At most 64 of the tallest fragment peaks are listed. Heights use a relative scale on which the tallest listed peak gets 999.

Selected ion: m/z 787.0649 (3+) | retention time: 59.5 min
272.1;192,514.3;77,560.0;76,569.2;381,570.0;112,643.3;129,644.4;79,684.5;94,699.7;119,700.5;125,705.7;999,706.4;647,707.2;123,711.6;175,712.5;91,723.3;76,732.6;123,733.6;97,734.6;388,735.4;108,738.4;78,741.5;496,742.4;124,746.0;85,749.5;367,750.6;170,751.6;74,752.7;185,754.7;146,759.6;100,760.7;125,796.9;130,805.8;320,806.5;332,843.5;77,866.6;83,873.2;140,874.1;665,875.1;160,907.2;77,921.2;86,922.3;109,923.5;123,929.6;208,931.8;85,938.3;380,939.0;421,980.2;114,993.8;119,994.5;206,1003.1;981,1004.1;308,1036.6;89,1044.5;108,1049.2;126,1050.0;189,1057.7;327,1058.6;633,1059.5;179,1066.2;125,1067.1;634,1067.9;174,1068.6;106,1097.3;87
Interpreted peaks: 272.1 -> y2 | 514.3 -> y4 | 643.3 -> y5 | 843.5 -> y7 | 569.2 -> y9++ | 684.5 -> y11++ | 741.5 -> y12++ | 805.8 -> y13++ | 874.1 -> y14++ | 938.3 -> y15++ | 1003.1 -> y16++ | 1067.1 -> y17++ | 749.5 -> b6 | 923.5 -> b15++ | 980.2 -> b16++ | 1044.5 -> b17++ | 750.6 -> b6 13C
Best hit: LIQEEK[Label:13C(6)15N(2)]ENTEQR[Label:13C(6)15N(4)]AEEIESR[Label:13C(6)15N(4)], probability 99%
Modifications: a heavy SILAC label on K6, a heavy SILAC label on R12 and a heavy SILAC label on R19
Chemical formula: C77[13C]18H159N19[15N]10O39
Protein match: Liprin-alpha-1 (PPFIA1, Q13136)
Location: 645-663
Species: Homo sapiens
Neutral mass: 2358.173 Da
Residues the ladder does not order: T9-E10, Q11-R12, A13-E14, S18-R19

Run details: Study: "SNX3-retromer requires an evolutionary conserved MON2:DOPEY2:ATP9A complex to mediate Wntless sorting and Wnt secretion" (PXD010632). Sample origin: Homo sapiens. Sample details: strain: RPE-1; material: cell lysate; extract: GFP nanotrap immunoprecipitation; silac channels: GFP (light), GFP-SNX3 (medium), GFP-SNX12 (heavy). Proteins were proteolysed with trypsin. Mass spectrometer: LTQ Orbitrap Velos. Fragmentation method: CID. Low-resolution MS/MS; allow 0.5 m/z on fragment masses.